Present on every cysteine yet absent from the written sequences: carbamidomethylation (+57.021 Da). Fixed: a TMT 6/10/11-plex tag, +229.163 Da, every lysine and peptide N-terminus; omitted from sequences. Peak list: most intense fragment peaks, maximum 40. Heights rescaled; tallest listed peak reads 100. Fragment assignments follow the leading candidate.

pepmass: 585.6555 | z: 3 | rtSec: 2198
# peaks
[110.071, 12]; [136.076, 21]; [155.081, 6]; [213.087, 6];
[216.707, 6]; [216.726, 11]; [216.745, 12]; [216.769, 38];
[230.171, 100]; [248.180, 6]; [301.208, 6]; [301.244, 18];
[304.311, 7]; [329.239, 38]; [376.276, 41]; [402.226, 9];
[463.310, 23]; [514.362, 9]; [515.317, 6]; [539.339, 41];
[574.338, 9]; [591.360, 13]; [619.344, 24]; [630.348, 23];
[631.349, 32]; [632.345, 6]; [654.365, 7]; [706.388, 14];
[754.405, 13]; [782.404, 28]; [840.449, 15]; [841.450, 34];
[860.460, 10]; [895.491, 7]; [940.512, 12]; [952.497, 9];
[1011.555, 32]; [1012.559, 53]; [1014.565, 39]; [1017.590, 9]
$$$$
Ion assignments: 376.276 = y1, 463.310 = y2, 591.360 = y3, 706.388 = y4, 402.226 = y5^2, 860.460 = y6, 301.208 = b1, 619.344 = b4, 782.404 = b5, 895.491 = b6, 952.497 = b7, 574.338 = y3-NH3, 754.405 = a5, 136.076 = imm. Y, 230.171 = cleaved tag
Interpretation: AFNGYLGPDQSK - secure
PTMs: only the fixed ones; Formula: C74[13C]8H125N17[15N]2O23; Theoretical neutral mass: 1753.9405 Da; Explained intensity: 40%; Backbone bonds with an ion: 9 of 11; From protein: S-formylglutathione hydrolase (Esd, B0BNE5); Location: 187-198

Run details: The sample originates from Rattus norvegicus. Protein cleavage by trypsin. Acquired on Q Exactive HF with HCD.